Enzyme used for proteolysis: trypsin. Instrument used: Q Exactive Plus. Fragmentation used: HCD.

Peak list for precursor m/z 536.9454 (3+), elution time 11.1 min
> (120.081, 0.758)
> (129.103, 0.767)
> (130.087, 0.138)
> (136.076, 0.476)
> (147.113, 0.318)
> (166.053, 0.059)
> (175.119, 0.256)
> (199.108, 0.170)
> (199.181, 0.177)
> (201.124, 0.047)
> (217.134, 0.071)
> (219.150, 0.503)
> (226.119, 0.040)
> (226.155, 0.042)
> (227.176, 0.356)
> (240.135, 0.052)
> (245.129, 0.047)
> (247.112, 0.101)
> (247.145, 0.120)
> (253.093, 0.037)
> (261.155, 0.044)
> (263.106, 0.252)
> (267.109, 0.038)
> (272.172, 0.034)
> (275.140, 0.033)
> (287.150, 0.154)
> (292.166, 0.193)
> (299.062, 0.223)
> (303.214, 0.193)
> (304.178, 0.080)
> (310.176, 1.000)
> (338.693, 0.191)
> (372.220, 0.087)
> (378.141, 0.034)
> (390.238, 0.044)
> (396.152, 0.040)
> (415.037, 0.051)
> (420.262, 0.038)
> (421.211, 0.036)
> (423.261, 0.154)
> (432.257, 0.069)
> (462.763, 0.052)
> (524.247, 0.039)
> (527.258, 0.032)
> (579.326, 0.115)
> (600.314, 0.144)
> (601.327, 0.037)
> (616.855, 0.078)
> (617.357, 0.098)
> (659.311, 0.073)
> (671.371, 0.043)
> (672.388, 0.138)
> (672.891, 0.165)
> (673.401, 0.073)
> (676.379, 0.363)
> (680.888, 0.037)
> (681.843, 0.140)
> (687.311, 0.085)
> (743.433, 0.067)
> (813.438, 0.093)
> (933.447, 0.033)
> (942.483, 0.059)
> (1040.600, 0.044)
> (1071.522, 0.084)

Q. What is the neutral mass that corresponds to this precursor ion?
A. 1607.814 Da, i.e. (m/z − 1.00728) × 3.

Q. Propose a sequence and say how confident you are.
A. FVYKEEHPFEKR
Match confidence: 0.99

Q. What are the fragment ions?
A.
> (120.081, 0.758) immonium F
> (129.103, 0.767) unknown
> (130.087, 0.138) unknown
> (136.076, 0.476) immonium Y
> (147.113, 0.318) unknown
> (166.053, 0.059) unknown
> (175.119, 0.256) y1+
> (199.108, 0.170) unknown
> (199.181, 0.177) unknown
> (201.124, 0.047) unknown
> (217.134, 0.071) unknown
> (219.150, 0.503) a2+
> (226.119, 0.040) unknown
> (226.155, 0.042) unknown
> (227.176, 0.356) unknown
> (240.135, 0.052) unknown
> (245.129, 0.047) unknown
> (247.112, 0.101) unknown
> (247.145, 0.120) b2+
> (253.093, 0.037) unknown
> (261.155, 0.044) unknown
> (263.106, 0.252) unknown
> (267.109, 0.038) unknown
> (272.172, 0.034) unknown
> (275.140, 0.033) unknown
> (287.150, 0.154) unknown
> (292.166, 0.193) unknown
> (299.062, 0.223) unknown
> (303.214, 0.193) y2+
> (304.178, 0.080) unknown
> (310.176, 1.000) unknown
> (338.693, 0.191) y5++
> (372.220, 0.087) unknown
> (378.141, 0.034) EEH-H2O internal
> (390.238, 0.044) unknown
> (396.152, 0.040) EEH internal
> (415.037, 0.051) unknown
> (420.262, 0.038) unknown
> (421.211, 0.036) YKE internal
> (423.261, 0.154) unknown
> (432.257, 0.069) y3+
> (462.763, 0.052) unknown
> (524.247, 0.039) KEEH internal
> (527.258, 0.032) y8-H2O++
> (579.326, 0.115) y4+
> (600.314, 0.144) y9++
> (601.327, 0.037) unknown
> (616.855, 0.078) unknown
> (617.357, 0.098) unknown
> (659.311, 0.073) unknown
> (671.371, 0.043) unknown
> (672.388, 0.138) unknown
> (672.891, 0.165) unknown
> (673.401, 0.073) unknown
> (676.379, 0.363) y5+
> (680.888, 0.037) unknown
> (681.843, 0.140) y10++
> (687.311, 0.085) unknown
> (743.433, 0.067) unknown
> (813.438, 0.093) y6+
> (933.447, 0.033) b7+
> (942.483, 0.059) y7+
> (1040.600, 0.044) unknown
> (1071.522, 0.084) y8+

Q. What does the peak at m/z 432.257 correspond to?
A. Ion y3+ is the peak at m/z 432.257: the last 3 residues (EKR), charge 1+.